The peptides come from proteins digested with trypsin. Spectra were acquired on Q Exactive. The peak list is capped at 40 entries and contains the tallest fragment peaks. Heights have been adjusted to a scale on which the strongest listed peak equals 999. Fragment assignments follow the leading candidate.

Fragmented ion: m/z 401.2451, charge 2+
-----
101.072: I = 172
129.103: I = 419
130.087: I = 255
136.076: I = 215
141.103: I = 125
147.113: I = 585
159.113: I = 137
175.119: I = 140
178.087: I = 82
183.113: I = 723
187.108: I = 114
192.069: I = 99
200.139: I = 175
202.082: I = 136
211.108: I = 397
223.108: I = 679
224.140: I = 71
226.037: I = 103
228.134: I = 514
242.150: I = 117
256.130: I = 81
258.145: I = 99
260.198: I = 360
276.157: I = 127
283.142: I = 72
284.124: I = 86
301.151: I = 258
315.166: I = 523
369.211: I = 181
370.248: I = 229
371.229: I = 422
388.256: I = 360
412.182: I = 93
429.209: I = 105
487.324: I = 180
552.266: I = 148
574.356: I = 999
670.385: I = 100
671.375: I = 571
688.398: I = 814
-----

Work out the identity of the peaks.
147.113 y_1 +K, 260.198 y_2 +L, 388.256 y_3 +Q, 487.324 y_4 +V, 574.356 y_5 +S, 688.398 y_6 +N, 228.134 b_2 +LN, 315.166 b_3 +S, 129.103 y_1-H2O, 130.087 y_1-NH3, 370.248 y_3-H2O, 371.229 y_3-NH3, 670.385 y_6-H2O, 671.375 y_6-NH3, 211.108 b_2-NH3, 200.139 a_2, 159.113 int. SV-CO, 187.108 int. SV, 202.082 int. NS, 242.150 int. QL, 283.142 int. NSV-H2O, 301.151 int. NSV, 429.209 int. NSVQ, 101.072 Q immonium

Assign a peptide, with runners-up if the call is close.
LNSVQLK (0.99)